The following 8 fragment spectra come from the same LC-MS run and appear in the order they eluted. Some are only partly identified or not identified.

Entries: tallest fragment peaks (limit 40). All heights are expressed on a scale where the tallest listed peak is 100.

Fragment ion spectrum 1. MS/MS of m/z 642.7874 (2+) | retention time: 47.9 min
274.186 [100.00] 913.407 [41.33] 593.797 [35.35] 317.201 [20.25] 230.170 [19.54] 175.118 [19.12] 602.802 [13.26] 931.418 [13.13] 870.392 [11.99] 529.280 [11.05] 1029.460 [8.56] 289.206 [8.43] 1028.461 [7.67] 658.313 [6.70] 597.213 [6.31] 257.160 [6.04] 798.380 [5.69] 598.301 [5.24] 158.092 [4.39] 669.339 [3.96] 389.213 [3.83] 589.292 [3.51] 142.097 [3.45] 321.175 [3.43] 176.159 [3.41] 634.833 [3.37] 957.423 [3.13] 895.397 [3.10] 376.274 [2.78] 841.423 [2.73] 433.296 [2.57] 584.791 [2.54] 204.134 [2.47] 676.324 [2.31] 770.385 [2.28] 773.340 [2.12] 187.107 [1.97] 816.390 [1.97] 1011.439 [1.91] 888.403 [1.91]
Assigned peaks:
- 175.118: y1 +R
- 274.186: y2 +V
- 389.213: y3 +D
- 589.292: y5 +AE
- 317.201: b1 +[+229.1629]-S
- 529.280: b3 +PD
- 158.092: y1-17
- 257.160: y2-17
- 658.313: y6-98
- 773.340: y7-98
- 870.392: y8-98
- 598.301: b4-98
- 669.339: b5-98
- 798.380: b6-98
- 913.407: b7-98
- 289.206: a1
- 593.797: precursor-98(2+)
- 230.170: whole tag
Plausible peptides:
1) [+229.1629]-SPDS[+79.9663]AEDVR	confident

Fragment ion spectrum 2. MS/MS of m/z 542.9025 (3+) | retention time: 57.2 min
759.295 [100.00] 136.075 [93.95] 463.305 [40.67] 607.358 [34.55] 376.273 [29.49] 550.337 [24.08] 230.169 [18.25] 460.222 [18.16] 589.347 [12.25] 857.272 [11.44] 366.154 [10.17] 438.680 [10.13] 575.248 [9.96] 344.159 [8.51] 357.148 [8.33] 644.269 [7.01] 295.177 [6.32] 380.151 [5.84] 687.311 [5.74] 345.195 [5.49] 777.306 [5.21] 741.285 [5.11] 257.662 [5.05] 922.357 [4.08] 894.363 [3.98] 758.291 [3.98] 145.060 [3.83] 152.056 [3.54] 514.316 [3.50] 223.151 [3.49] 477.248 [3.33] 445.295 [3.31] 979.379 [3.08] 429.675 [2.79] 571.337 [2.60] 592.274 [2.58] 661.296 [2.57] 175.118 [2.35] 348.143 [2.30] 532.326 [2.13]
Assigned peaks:
- 376.273: y1 +K[+229.1629]
- 463.305: y2 +S
- 550.337: y3 +S
- 607.358: y4 +G
- 345.195: b1 +[+229.1629]-D
- 460.222: b2 +D
- 575.248: b3 +D
- 857.272: b5 +S[+79.9663]D
- 445.295: y2-18
- 223.151: y2-18(2+)
- 532.326: y3-18
- 589.347: y4-18
- 295.177: y4-18(2+)
- 644.269: b4-98
- 759.295: b5-98
- 922.357: b6-98
- 979.379: b7-98
- 145.060: int(GS)
- 136.075: imm. Y
- 230.169: whole tag
Plausible peptides:
1) [+229.1629]-DDDS[+79.9663]DYGSSK[+229.1629]	confident

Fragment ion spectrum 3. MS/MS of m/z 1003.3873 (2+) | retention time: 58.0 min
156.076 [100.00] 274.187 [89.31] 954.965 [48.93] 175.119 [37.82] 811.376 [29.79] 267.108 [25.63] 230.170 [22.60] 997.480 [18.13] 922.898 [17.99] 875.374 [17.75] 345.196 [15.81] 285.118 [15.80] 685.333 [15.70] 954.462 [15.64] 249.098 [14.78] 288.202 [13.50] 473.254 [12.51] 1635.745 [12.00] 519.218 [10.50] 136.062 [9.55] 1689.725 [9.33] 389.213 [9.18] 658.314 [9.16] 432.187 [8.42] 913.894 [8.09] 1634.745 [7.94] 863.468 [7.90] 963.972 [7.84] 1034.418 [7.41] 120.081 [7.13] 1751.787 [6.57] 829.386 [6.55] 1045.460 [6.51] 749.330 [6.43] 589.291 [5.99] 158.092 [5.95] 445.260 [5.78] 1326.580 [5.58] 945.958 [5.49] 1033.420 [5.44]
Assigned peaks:
- 156.076: y1 +H
- 285.118: y2 +E
- 432.187: y3 +F
- 519.218: y4 +S
- 1033.420: y9
- 345.196: b1 +[+229.1629]-D
- 473.254: b2 +Q
- 749.330: b4 +M[+15.9949]E
- 267.108: y2-18
- 685.333: b4-64
- 875.374: b6-98
- 445.260: a2
- 120.081: imm. F
- 230.170: whole tag
Plausible peptides:
1) [+229.1629]-DQM[+15.9949]EGS[+79.9663]PNSSESFEH	confident

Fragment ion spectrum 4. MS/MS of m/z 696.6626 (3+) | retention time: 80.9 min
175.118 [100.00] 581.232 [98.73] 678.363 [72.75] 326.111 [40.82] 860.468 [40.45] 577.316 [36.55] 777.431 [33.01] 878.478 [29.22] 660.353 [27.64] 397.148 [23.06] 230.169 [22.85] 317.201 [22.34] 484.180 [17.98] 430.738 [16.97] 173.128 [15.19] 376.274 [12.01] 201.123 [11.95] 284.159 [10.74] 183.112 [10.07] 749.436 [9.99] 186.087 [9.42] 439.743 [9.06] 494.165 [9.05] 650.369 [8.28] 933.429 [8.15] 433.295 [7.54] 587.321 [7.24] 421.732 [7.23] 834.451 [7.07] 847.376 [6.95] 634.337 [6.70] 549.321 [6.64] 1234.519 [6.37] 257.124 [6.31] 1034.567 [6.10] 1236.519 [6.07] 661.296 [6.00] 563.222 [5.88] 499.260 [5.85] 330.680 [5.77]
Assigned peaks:
- 175.118: y1 +R
- 326.111: y2 +C[+47.9847]
- 397.148: y3 +A
- 484.180: y4 +S
- 581.232: y5 +P
- 317.201: b1 +[+229.1629]-S
- 577.316: b3 +PY
- 678.363: b4 +T
- 777.431: b5 +V
- 878.478: b6 +T
- 1034.567: b8 +VG
- 563.222: y5-18
- 660.353: b4-18
- 860.468: b6-18
- 549.321: a3
- 650.369: a4
- 749.436: a5
- 173.128: int(TV-28)
- 183.112: int(TV-18)
- 186.087: int(GQ)
- 201.123: int(TV)
- 257.124: int(GQA)
- 230.169: whole tag
Plausible peptides:
1) [+229.1629]-SPYTVTVGQAC[+57.0215]NPSAC[+47.9847]R	fairly confident

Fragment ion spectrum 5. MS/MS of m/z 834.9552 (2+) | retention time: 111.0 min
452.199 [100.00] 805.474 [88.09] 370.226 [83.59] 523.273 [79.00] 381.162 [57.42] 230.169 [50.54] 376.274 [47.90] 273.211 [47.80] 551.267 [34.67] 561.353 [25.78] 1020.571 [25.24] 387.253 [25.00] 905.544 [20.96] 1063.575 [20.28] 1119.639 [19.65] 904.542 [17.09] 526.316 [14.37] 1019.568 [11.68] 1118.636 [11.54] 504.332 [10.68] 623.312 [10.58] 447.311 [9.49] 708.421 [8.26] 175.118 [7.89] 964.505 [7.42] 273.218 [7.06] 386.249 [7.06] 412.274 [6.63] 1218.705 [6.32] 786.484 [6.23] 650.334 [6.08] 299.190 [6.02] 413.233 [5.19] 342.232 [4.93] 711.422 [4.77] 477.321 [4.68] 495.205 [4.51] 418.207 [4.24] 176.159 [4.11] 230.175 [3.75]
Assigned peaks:
- 376.274: y1 +K[+229.1629]
- 447.311: y2 +A
- 504.332: y3 +G
- 561.353: y4 +G
- 708.421: y5 +F
- 805.474: y6 +P
- 904.542: y7 +V
- 1019.568: y8 +D
- 1118.636: y9 +V
- 381.162: b1 +[+229.1629]-C[+47.9847]
- 452.199: b2 +A
- 551.267: b3 +V
- 650.334: b4 +V
- 523.273: a3
- 230.169: whole tag
Plausible peptides:
1) [+229.1629]-C[+47.9847]AVVDVPFGGAK[+229.1629]	fairly confident

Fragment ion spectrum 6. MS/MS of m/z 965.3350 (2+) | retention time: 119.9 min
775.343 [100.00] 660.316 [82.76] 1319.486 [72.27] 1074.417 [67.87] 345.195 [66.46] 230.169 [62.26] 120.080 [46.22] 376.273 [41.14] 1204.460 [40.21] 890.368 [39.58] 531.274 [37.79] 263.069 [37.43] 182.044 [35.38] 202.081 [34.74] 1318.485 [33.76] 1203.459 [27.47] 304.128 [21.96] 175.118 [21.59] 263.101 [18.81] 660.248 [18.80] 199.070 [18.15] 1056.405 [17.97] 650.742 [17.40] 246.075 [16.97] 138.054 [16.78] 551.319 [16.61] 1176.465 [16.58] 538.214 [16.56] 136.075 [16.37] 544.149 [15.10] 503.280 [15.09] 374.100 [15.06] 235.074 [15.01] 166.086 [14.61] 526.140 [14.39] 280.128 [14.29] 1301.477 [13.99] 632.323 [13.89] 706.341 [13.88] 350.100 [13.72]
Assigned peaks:
- 166.086: y1 +F
- 280.128: y2 +N
- 345.195: b1 +[+229.1629]-D
- 531.274: b2 +W
- 660.316: b3 +E
- 775.343: b4 +D
- 890.368: b5 +D
- 263.101: y2-17
- 1074.417: b7-98
- 1203.459: b8-98
- 1318.485: b9-98
- 503.280: a2
- 632.323: a3
- 202.081: int(SN)
- 235.074: int(M[+15.9949]S)
- 263.069: int(DM[+15.9949])
- 350.100: int(DM[+15.9949]S)
- 120.080: imm. F
- 230.169: whole tag
- 1204.460: b8-98 13C
Plausible peptides:
1) [+229.1629]-DWEDDS[+79.9663]DEDM[+15.9949]SNF	confident

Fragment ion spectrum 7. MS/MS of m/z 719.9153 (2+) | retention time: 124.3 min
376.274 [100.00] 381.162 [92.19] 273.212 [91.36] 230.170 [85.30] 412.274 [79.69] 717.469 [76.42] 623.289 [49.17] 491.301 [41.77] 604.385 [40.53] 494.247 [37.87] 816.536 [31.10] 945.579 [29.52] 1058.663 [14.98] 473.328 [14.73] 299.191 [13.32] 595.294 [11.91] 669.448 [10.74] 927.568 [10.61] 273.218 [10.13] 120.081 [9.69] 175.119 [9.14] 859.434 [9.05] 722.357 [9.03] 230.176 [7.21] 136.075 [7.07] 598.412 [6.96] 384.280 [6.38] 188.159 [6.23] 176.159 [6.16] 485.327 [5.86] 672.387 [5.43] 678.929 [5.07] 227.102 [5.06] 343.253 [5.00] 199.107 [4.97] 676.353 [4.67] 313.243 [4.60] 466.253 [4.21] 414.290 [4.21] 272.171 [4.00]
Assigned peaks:
- 376.274: y1 +K[+229.1629]
- 491.301: y2 +D
- 604.385: y3 +I
- 717.469: y4 +L
- 816.536: y5 +V
- 945.579: y6 +E
- 1058.663: y7 +I
- 381.162: b1 +[+229.1629]-C[+47.9847]
- 494.247: b2 +I
- 623.289: b3 +E
- 722.357: b4 +V
- 927.568: y6-18
- 466.253: a2
- 595.294: a3
- 230.170: whole tag
Plausible peptides:
1) [+229.1629]-C[+47.9847]IEVLIDK[+229.1629]	fairly confident

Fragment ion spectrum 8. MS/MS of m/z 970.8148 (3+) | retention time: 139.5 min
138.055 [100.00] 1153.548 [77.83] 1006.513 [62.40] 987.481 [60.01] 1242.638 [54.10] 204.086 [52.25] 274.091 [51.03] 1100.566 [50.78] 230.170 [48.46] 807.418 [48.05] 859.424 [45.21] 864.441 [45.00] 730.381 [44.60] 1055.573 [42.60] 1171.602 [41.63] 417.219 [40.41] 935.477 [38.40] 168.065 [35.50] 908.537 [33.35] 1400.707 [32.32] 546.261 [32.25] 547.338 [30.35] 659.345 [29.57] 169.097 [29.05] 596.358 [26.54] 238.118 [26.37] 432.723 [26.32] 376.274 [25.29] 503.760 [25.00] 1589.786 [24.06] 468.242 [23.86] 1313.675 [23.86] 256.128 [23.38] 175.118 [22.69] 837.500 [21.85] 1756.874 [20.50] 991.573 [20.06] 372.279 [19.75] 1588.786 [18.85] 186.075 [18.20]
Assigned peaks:
- 175.118: y1 +R
- 417.219: y4 +NAG
- 546.261: y5 +E
- 659.345: y6 +L
- 730.381: y7 +A
- 859.424: y8 +E
- 987.481: y9 +Q
- 1100.566: y10 +L
- 1171.602: y11 +A
- 1242.638: y12 +A
- 1313.675: y13 +A
- 1400.707: y14 +S
- 1588.786: y16 +ST
- 1756.874: y18 +PA
- 807.418: b5
- 864.441: b6 +G
- 935.477: b7 +A
- 1006.513: b8 +A
- 1153.548: b9 +M[+15.9949]
- 596.358: b4-98
- 837.500: b7-98
- 908.537: b8-98
- 1055.573: b9-98
- 169.097: int(PA)
- 238.118: int(PAS-18)
- 256.128: int(PAS)
- 230.170: whole tag
- 1589.786: y16 13C
Plausible peptides:
1) [+229.1629]-PSS[+79.9663]LLGAAM[+15.9949]PASTSAAALQEALENAGR at M+1	tentative
2) [+229.1629]-PS[+79.9663]SLLGAAM[+15.9949]PASTSAAALQEALENAGR at M+1	tentative
The fragments leave the site open.

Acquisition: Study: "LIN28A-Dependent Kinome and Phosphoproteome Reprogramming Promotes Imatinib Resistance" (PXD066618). The sample is from Homo sapiens. The sample: material: cells; medium: IMDM with GlutaMAX and 10% fetal bovine serum; extract: pSer/pThr phosphopeptides (Ti4+-IMAC). Proteins were cut into peptides with trypsin. The instrument in this experiment was Q Exactive Plus; ions were fragmented by HCD.